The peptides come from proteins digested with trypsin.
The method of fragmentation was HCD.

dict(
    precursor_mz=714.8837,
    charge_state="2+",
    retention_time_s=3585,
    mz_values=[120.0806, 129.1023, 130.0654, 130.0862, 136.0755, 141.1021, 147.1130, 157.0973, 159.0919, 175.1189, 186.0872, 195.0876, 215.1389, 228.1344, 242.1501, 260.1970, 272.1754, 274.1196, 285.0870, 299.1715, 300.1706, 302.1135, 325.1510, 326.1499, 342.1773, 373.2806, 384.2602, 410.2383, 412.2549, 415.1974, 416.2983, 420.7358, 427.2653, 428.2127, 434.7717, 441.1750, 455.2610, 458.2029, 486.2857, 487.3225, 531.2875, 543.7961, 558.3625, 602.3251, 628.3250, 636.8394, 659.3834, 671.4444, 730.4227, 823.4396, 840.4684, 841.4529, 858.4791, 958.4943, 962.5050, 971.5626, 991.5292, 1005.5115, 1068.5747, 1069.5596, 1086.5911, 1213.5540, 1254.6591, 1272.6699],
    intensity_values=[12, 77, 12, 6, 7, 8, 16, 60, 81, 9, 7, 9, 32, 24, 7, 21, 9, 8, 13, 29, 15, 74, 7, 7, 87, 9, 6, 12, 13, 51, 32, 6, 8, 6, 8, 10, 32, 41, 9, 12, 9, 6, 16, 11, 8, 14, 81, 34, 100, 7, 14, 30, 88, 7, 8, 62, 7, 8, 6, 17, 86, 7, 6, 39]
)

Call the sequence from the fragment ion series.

Precursor (2+) at m/z 714.8837: neutral mass 1427.753 Da.

y series from the C-terminal end, starting value H2O + H+ (19.018):
y1 147.1130: +128.0952 = K
y2 260.1970: +113.0840 = L/I
y3 416.2983: +156.1013 = R
y(n) 659.3834: +243.0851 = a gap that could be D + Q, or E + N, or G + W
y(n) 730.4227: +71.0393 = A
y(n) 858.4791: +128.0564 = Q
y(n) 971.5626: +113.0835 = L/I
y(n) 1086.5911: +115.0285 = D
y(n) 1272.6699: +186.0788 = W
Final y -> MH+: 156.09 = a gap that could be R, or G + V

From the N-terminus, the b series, with one proton (1.007) as its origin:
b(n) 157.0973: +156.0900 = a gap that could be R, or G + V
b(n) 458.2029: +301.1056 = a gap that could be D + W

From these steps alone: [156.0900 Da]WDLQA[243.0851 Da]RLK. L is written for L/I.

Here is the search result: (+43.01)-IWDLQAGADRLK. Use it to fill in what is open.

(+43.01)-I accounts for the 156.0900 gap (calc. 156.090).
GAD accounts for the 243.0851 gap (calc. 243.086).
The whole peptide comes to 1427.752 Da, against 1427.753 measured.

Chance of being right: 99%
Labelled peaks:
129.10,a1
130.09,y1-NH3
147.11,y1
157.10,b1
159.09,imm W
242.15,internal LQ
260.20,y2
274.12,internal WD-CO
302.11,internal WD
415.20,internal WDL
416.30,y3
420.74,y8-H2O++
428.21,internal DLQA
458.20,b3
486.29,y9++
543.80,y10++
628.33,y11-NH3++
636.84,y11++
659.38,y6
730.42,y7
840.47,y8-H2O
841.45,y8-NH3
858.48,y8
971.56,y9
1068.57,y10-H2O
1069.56,y10-NH3
1086.59,y10
1254.66,y11-H2O
1272.67,y11